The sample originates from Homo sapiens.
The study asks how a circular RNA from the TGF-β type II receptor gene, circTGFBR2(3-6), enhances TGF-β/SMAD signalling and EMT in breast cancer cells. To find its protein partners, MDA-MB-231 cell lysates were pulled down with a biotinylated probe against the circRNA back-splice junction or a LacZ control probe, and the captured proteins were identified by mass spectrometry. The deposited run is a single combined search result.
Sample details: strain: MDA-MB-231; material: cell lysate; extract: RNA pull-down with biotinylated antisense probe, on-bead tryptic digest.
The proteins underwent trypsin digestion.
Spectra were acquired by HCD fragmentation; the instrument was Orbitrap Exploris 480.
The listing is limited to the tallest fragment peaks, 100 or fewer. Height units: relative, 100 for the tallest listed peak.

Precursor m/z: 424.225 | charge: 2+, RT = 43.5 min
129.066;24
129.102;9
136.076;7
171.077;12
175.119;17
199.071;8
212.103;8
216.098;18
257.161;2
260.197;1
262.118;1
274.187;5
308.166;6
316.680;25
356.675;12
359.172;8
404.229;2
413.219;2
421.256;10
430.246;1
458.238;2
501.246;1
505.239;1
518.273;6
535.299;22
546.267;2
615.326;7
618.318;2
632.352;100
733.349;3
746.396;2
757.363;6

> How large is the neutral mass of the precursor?
Subtract 1.00728 from the m/z and multiply the result by 2: 846.435 Da.

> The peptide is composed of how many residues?
7 residues long.

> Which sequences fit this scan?
TNPNFVR
Certainty: near certain

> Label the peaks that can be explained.
* 175.119 = y1
* 274.187 = y2
* 421.256 = y3
* 535.299 = y4
* 632.352 = y5
* 316.680 = y5++
* 746.396 = y6
* 216.098 = b2
* 257.161 = y2-NH3
* 404.229 = y3-NH3
* 518.273 = y4-NH3
* 615.326 = y5-NH3
* 308.166 = y5-NH3++
* 199.071 = b2-NH3
* 212.103 = internal NP
* 262.118 = internal NF
* 359.172 = internal PNF
* 458.238 = internal PNFV

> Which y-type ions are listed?
y1, y2, y3, y4, y5 and y6.

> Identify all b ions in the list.
b2.

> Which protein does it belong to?
Myosin-10 (MYH10, P35580), residues 671 to 677; it is shared, with other genes numbering 1.

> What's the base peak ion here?
At m/z 632.352 the ion is y5, which denotes the last 5 residues (PNFVR), charge 1+.